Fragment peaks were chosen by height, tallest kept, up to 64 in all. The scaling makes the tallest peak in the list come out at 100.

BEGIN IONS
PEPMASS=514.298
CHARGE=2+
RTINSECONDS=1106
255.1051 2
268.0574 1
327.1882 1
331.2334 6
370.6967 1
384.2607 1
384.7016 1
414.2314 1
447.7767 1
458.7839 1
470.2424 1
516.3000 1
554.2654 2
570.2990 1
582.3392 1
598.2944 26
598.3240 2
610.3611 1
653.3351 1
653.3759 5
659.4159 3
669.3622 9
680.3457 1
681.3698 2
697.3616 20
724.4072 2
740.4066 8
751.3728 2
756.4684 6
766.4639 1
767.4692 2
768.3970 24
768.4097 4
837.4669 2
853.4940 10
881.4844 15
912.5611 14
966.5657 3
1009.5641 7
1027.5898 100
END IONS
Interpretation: DRPTQVALK
Confidence: more likely than not, 75%
Alternative assignments: DRPTQVAIK [less likely, 20%]
I/L variants: identical fragment masses.
Neutral mass: 1026.581 Da
What each peak is, taking the likeliest candidate:
  255.1051 b2-NH3+
  331.2334 y3+
  384.7016 b7++
  447.7767 y8-H2O++
  470.2424 b4+
  570.2990 a5+
  598.2944 b5+
  659.4159 y6+
  680.3457 b6-NH3+
  697.3616 b6+
  740.4066 a7+
  751.3728 b7-NH3+
  756.4684 y7+
  768.3970 b7+
  853.4940 a8+
  881.4844 b8+
  912.5611 y8+
  1027.5898 precursor+

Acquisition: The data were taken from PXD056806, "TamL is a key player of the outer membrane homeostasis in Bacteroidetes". This one is from Flavobacterium johnsoniae. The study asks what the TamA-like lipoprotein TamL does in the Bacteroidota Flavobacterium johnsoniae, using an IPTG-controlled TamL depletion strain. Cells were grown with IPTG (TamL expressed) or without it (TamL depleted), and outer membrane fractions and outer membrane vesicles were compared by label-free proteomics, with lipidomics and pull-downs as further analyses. Experimental condition: medium: CYE medium. The sample was digested using trypsin. Spectrometer: timsTOF Pro.